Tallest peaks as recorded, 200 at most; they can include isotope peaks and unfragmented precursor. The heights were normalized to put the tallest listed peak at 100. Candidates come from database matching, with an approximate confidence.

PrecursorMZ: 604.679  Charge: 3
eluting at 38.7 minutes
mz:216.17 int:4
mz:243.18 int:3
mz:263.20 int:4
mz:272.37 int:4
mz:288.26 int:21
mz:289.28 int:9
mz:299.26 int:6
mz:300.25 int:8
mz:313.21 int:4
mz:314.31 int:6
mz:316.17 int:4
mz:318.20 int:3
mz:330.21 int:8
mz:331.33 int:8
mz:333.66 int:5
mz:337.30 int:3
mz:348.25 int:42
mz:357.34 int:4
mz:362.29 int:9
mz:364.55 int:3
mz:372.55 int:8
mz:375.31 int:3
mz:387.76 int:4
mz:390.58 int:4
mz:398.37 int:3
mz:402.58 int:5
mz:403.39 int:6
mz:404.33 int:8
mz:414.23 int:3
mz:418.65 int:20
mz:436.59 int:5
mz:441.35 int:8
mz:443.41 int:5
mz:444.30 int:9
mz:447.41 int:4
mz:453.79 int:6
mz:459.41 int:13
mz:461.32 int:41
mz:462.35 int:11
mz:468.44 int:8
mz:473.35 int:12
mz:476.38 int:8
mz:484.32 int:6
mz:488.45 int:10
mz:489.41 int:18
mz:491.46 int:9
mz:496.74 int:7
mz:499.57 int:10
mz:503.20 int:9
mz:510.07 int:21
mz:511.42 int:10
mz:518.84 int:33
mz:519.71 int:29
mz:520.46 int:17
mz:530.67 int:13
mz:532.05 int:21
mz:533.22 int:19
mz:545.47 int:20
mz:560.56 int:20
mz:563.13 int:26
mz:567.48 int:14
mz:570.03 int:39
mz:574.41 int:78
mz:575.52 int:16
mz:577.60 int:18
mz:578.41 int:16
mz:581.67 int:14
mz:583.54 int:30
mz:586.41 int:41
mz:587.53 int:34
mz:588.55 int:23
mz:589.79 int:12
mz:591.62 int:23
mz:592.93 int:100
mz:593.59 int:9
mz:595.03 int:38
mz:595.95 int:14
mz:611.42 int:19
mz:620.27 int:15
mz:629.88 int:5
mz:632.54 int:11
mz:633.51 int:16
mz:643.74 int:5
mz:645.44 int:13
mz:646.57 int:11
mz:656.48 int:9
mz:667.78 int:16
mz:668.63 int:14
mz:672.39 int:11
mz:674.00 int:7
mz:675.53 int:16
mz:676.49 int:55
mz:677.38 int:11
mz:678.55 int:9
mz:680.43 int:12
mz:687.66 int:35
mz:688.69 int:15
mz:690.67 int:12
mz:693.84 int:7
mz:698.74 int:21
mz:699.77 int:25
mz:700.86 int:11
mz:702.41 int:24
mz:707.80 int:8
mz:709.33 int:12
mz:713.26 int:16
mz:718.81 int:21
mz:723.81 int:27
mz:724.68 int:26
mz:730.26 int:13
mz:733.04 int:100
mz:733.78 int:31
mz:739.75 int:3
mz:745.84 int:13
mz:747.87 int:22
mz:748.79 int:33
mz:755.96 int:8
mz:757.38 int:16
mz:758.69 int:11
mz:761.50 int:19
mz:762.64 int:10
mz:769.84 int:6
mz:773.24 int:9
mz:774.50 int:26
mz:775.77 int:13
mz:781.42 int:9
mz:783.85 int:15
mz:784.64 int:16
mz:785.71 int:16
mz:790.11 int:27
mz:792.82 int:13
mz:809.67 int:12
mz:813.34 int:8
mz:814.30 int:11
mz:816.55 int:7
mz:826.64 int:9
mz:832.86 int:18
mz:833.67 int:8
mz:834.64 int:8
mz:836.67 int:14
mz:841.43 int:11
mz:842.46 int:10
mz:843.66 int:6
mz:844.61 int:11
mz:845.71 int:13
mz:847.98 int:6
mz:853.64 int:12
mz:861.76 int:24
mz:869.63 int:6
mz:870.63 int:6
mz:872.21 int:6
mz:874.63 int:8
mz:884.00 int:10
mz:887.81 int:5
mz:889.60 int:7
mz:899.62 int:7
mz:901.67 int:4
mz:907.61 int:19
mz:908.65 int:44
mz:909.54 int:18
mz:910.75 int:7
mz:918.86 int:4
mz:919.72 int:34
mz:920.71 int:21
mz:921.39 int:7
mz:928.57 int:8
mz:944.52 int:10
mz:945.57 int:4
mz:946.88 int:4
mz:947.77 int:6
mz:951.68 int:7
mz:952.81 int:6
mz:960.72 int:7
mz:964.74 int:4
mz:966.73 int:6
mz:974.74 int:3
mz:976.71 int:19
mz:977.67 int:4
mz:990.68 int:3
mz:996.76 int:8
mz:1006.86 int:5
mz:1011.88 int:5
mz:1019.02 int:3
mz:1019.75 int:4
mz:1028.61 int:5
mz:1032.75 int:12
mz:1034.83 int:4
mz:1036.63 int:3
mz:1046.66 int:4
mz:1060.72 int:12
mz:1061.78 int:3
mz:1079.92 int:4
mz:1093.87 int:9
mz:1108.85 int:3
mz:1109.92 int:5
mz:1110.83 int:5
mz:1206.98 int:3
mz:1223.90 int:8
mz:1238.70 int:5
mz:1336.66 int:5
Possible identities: {"KNPLNVGLDSSIILNSK": "almost certain"}
PTMs: none; Formula: C79H138N22O26; Precursor neutral mass: 1811.015 Da
Peaks accounted for:
ion	m/z
y2-H2O	216.17
b2	243.18
y3-H2O	330.21
y3	348.25
b7++	362.29
y4-NH3	444.30
y4	461.32
y4 iso1	462.35
y10++	545.47
b5	567.48
y5	574.41
y5 iso1	575.52
b13++	676.49
y13++	680.43
y6	687.66
y6 iso1	688.69
b14++	733.04
y7	774.50
b15++	790.11
b12	1238.70

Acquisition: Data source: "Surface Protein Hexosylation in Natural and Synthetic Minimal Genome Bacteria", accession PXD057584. Species listed for the study: Mycoplasmoides genitalium G37 and Mycoplasma mycoides subsp. capri str. GM12. Experimental condition: strain: JCVI-Syn3A; material: membrane-enriched cell fraction; genotype: synthetic minimal genome; medium: SP4 medium with 3 mg/mL maltose; time: stationary phase; extract: trypsin/Lys-C digest, C18 cleanup. For digestion, trypsin was used. The data come from LTQ Orbitrap Velos Pro. Fragment masses are of low resolution, good to about 0.5 m/z.